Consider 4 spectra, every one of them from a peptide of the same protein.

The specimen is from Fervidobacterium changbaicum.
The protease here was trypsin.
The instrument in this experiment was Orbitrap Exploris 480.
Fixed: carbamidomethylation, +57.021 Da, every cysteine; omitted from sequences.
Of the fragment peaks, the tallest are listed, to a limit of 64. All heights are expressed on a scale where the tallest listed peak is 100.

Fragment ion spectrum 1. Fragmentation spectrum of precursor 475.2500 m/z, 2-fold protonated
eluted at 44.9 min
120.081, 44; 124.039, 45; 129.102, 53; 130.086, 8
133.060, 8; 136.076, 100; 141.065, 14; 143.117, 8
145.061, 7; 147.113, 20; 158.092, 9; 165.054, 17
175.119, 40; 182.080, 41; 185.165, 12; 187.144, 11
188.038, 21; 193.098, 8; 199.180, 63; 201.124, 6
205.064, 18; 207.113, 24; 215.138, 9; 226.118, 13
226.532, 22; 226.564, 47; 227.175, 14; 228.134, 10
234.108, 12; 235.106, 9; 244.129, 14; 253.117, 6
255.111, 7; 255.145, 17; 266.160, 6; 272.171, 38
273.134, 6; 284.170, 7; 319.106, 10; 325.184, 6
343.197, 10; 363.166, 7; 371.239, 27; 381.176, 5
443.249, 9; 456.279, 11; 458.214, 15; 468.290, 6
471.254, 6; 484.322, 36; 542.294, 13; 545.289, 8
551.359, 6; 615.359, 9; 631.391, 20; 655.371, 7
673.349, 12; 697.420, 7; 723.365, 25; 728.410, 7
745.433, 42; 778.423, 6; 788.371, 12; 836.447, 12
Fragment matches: 175.119 y1 +R | 272.171 y2 +P | 371.239 y3 +V | 484.322 y4 +I | 631.391 y5 +F | 745.433 y6 +N | 205.064 b2 +GM[+15.9949] | 319.106 b3 +N | 158.092 y1-NH3 | 255.145 y2-NH3 | 728.410 y6-NH3 | 141.065 b2-CH4SO | 443.249 p-CH4SO^2 | 120.081 imm. F
Peptide: GM[+15.9949]NFIVPR
Conf.: almost certain

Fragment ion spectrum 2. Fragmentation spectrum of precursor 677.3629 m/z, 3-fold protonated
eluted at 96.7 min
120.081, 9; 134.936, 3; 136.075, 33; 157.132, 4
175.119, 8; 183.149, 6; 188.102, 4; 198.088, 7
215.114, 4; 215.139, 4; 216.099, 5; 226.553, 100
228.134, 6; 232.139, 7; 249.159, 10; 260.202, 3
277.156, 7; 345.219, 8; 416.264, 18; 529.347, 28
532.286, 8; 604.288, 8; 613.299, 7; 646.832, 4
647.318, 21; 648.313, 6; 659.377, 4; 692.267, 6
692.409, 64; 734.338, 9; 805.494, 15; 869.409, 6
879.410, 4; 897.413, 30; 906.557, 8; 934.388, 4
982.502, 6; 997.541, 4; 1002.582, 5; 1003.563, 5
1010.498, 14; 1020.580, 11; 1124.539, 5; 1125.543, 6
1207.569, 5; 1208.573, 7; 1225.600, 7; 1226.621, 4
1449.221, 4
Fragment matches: 175.119 y1 +R | 232.139 y2 +G | 345.219 y3 +I | 416.264 y4 +A | 529.347 y5 +I | 692.409 y6 +Y | 805.494 y7 +L | 906.557 y8 +T | 1020.580 y9 +N | 532.286 b4 | 647.318 b5 +N[+0.9840] | 734.338 b6 +S | 897.413 b7 +Y | 1010.498 b8 +I | 1124.539 b9 +N | 1225.600 b10 +T | 613.299 b10^2 | 215.114 y2-NH3 | 1002.582 y9-H2O | 1003.563 y9-NH3 | 879.410 b7-H2O | 1207.569 b10-H2O | 1208.573 b10-NH3 | 604.288 b10-H2O^2 | 982.502 a8 | 188.102 int. NT-CO | 198.088 int. NT-H2O | 215.139 int. TL | 216.099 int. NT | 228.134 int. IN | 249.159 int. YI-CO | 277.156 int. YI | 120.081 imm. F | 136.075 imm. Y | 1125.543 b9 13C
Peptide: FRLDN[+0.9840]SYINTLYIAIGR
Conf.: almost certain

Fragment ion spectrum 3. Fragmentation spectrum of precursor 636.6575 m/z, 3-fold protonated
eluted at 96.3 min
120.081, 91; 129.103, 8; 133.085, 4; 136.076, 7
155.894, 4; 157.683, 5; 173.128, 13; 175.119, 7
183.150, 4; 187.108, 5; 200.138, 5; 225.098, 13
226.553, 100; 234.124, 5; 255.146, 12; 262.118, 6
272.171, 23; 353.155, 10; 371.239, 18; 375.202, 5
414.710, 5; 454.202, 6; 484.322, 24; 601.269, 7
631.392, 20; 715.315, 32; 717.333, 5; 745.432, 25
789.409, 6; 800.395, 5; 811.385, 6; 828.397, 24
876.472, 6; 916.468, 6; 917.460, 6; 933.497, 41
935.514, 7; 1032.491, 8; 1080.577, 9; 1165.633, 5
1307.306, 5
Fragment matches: 175.119 y1 +R | 272.171 y2 +P | 371.239 y3 +V | 484.322 y4 +I | 631.392 y5 +F | 745.432 y6 +N | 876.472 y7 +M | 933.497 y8 +G | 1080.577 y9 +F | 225.098 b2 +SH | 353.155 b3 +Q | 454.202 b4 +T | 601.269 b5 +F | 715.315 b6 +N | 828.397 b7 +L | 414.710 b7^2 | 1032.491 b9 +FG | 255.146 y2-NH3 | 916.468 y8-NH3 | 811.385 b7-NH3 | 234.124 int. FN-CO | 262.118 int. FN | 375.202 int. FNL | 120.081 imm. F
Peptide: SHQTFNLFGMNFIVPR
Conf.: almost certain

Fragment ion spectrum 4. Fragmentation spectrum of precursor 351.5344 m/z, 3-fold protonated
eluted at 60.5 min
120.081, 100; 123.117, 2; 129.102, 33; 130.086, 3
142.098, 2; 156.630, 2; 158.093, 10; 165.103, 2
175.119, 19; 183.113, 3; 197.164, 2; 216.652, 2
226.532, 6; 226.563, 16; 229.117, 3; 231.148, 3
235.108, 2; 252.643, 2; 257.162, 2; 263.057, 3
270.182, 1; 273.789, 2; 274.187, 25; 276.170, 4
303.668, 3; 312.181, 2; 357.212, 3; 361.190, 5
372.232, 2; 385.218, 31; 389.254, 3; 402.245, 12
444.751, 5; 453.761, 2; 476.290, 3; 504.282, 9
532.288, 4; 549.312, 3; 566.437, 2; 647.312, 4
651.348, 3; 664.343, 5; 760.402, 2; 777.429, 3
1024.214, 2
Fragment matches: 175.119 y1 +R | 274.187 y2 +V | 402.245 y3 +Q | 549.312 y4 +F | 664.343 y5 +D | 777.429 y6 +L | 276.170 b2 +FK | 389.254 b3 +L | 504.282 b4 +D | 252.643 b4^2 | 651.348 b5 +F | 158.093 y1-NH3 | 257.162 y2-NH3 | 385.218 y3-NH3 | 532.288 y4-NH3 | 647.312 y5-NH3 | 760.402 y6-NH3 | 444.751 y7-NH3^2 | 372.232 b3-NH3 | 229.117 int. LD | 357.212 int. KLD | 120.081 imm. F
Peptide: FKLDFQVR
Conf.: almost certain

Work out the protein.
DUF5666 domain-containing protein (CBS1_07550, A0ABX5QT40).

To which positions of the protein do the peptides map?
FKLDFQVR (19-26), SHQTFNLFGMNFIVPR (68-83), GMNFIVPR (76-83), FRLDNSYINTLYIAIGR (91-107).

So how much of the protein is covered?
41 of 546 residues covered (8%).